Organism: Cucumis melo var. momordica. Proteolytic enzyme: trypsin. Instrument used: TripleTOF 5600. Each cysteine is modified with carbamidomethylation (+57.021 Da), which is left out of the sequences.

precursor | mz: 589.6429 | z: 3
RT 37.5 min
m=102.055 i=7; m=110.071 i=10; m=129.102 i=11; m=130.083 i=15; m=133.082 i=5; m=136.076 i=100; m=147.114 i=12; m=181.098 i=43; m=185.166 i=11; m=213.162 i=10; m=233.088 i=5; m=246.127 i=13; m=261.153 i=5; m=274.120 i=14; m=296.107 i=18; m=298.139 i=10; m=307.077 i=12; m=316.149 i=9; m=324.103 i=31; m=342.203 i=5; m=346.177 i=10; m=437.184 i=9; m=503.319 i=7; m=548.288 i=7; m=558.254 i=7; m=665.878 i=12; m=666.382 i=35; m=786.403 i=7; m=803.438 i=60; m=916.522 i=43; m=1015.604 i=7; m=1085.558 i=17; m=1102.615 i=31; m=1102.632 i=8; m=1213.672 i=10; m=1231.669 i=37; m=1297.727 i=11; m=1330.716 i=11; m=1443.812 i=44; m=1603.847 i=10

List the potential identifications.
YCLVESVIHYSGIVK
Assignment confidence: 99%

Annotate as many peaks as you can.
imm E (102.06), imm H (110.07), y1-H2O+ (129.10), imm Y (136.08), y1+ (147.11), int LV-CO (185.17), int LV (213.16), int CL-CO (246.13), int CL (274.12), a2+ (296.11), int VES-H2O (298.14), int VES (316.15), b2+ (324.10), int LVE (342.20), b3+ (437.18), y5+ (503.32), y12++ (665.88), y6+ (666.38), y7-NH3+ (786.40), y7+ (803.44), y8+ (916.52), y9+ (1015.60), y10+ (1102.63), y11-H2O+ (1213.67), y11+ (1231.67), y12+ (1330.72), y13+ (1443.81), y14+ (1603.85)

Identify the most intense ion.
m/z 136.076: imm Y, the immonium ion of tyrosine.